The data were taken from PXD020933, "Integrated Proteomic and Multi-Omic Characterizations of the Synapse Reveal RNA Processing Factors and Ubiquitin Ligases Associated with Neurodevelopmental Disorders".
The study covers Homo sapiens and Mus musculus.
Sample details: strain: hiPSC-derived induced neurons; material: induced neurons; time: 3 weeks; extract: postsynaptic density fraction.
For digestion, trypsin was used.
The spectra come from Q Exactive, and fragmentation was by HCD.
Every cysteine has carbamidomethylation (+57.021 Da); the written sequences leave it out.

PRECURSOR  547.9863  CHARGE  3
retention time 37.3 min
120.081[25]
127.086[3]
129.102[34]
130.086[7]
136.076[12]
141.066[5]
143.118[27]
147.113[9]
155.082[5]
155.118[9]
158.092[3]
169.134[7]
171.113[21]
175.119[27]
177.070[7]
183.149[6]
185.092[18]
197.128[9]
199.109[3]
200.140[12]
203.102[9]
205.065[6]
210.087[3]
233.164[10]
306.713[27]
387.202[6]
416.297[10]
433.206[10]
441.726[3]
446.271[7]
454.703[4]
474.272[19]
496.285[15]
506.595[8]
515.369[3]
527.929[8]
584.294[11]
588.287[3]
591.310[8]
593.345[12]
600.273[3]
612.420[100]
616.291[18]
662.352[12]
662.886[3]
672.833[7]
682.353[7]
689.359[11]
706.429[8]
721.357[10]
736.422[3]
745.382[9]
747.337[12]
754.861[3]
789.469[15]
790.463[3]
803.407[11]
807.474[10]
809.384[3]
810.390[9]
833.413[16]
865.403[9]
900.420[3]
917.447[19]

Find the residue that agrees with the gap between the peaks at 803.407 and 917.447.
The step is 114.040; asparagine (N) has residue mass 114.043 and matches it.

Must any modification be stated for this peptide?
No modification to report.

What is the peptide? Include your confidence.
AVFKGGQDNIPVLKR
ID confidence: near certain

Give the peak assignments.
612.420 is y5; 143.118 is a2; 306.713 is y5^2+; 175.119 is y1; 120.081 is immonium F; 171.113 is b2; 917.447 is b9; 200.140 is y3-NH3^2+; 803.407 is b8; 416.297 is y3; 197.128 is int. PV; 446.271 is b4; 169.134 is int. PV-CO; 515.369 is y4; 662.886 is y12^2+; 736.422 is y13^2+; 158.092 is y1-NH3; 900.420 is b9-NH3

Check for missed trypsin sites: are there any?
Total missed: 2 (after K4 and K14).

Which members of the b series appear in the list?
b2, b4, b8 and b9.

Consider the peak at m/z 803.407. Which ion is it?
For m/z 803.407, the assignment is b8: the first 8 residues (AVFKGGQD), charge 1+.

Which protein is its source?
Sodium/potassium-transporting ATPase subunit alpha-3 (ATP1A3, P13637, Homo sapiens), residues 421 to 435; it is shared, with other genes numbering 1.